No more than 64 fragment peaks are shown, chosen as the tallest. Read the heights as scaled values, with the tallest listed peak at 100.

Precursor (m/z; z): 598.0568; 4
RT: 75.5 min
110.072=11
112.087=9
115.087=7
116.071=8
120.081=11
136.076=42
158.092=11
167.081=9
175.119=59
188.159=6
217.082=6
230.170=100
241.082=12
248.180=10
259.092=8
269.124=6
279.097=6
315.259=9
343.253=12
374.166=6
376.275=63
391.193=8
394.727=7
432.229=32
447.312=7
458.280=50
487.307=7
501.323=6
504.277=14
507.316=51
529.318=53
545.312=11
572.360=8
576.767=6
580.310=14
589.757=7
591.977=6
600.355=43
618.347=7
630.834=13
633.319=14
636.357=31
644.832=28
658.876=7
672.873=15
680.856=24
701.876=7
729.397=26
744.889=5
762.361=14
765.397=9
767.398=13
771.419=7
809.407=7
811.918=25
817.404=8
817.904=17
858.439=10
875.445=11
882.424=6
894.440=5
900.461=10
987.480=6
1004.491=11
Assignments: 136.076 (imm(Y)), 230.170 (intact tag), 241.082 (internal-EE-H2O), 259.092 (internal-EE), 279.097 (internal-YD), 315.259 (a1), 343.253 (b1), 376.275 (y1), 458.280 (b2), 487.307 (internal-EK[+229.1629]), 501.323 (a3), 507.316 (y2), 529.318 (b3), 572.360 (a4), 600.355 (b4), 618.347 (y3-H2O), 636.357 (y3), 672.873 (b8 2+), 701.876 (y7 2+), 729.397 (b5), 765.397 (internal-EK[+229.1629]YD), 767.398 (y4), 811.918 (b10 2+), 858.439 (b6), 882.424 (y5), 987.480 (b7)
Shortlist: {"[+229.1629]-IDAAEEEK[+229.1629]YDMEMK[+229.1629]": "high, 99%"}
Mods: a TMT 6/10/11-plex tag on the N-terminus, a TMT 6/10/11-plex tag on K8 and a TMT 6/10/11-plex tag on K14; Molecular formula: C95[13C]12H172N19[15N]3O34S2; Intensity explained: 58%

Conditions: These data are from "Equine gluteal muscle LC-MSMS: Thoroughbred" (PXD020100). This sample is of Equus caballus origin. Recorded for this sample: strain: Thoroughbred; material: gluteus medius muscle; mixed groups: 5 RER-susceptible and 5 control horses in one TMT11 multiplex. Digestion: trypsin. The experiment used Q Exactive HF as its mass spectrometer.